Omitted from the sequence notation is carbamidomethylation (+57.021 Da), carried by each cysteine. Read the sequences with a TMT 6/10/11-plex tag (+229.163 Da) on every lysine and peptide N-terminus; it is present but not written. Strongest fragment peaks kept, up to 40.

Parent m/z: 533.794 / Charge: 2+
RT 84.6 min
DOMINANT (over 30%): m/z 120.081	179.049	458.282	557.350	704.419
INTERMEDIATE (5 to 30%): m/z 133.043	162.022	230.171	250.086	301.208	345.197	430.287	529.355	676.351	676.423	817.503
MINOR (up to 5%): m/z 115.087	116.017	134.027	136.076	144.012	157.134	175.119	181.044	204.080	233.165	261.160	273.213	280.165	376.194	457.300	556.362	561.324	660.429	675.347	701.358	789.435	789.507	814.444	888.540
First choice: DIVFLAC 99%
Mods: only the fixed ones
Matched intensity: 86%
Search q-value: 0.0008
Protein: Acetylglutamate kinase (argB, Q6V1L5)
Location: 53-59
Order not shown by the fragments: none
Matched peaks:
* 120.081 = immonium F
* 133.043 = immonium C(cam)
* 179.049 = y1
* 230.171 = whole tag
* 233.165 = FL-CO internal
* 250.086 = y2
* 261.160 = FL internal
* 345.197 = b1
* 430.287 = a2
* 458.282 = b2
* 529.355 = a3
* 557.350 = b3
* 676.423 = a4
* 704.419 = b4
* 789.507 = a5
* 817.503 = b5
* 888.540 = b6

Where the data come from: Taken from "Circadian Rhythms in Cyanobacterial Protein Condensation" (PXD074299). The material is from Synechococcus elongatus PCC 7942 = FACHB-805. Sample details: strain: PCC 7942; time: dawn; extract: insoluble pellet fraction. Protease for the digest: trypsin. Acquisition details: instrument Orbitrap Fusion Lumos, fragmentation HCD.